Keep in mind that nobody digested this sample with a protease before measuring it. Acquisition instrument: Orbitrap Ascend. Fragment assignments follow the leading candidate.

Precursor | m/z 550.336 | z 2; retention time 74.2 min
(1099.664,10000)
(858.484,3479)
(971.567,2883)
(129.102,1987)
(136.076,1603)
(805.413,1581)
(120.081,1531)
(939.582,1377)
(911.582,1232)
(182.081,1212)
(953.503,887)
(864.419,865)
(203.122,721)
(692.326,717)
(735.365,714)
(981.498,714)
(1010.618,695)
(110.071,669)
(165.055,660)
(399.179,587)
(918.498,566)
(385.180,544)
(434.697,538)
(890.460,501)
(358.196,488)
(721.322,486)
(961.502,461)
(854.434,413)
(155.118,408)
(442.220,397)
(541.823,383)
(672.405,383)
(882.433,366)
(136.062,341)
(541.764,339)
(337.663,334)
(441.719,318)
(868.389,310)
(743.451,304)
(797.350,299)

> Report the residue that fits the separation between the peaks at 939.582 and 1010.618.
The peaks are 71.036 apart, matching alanine (A) with residue mass 71.037.

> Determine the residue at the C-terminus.
A = alanine.

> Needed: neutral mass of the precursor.
1098.657 Da, calculated as (m/z − 1.00728) × 2.

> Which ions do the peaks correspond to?
672.405,y6
858.484,y7
971.567,y8
939.582,b7
1010.618,b8
911.582,a7
541.823,p-NH3²⁺
1099.664,p

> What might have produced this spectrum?
1) KLWERIIAA	secure, 99%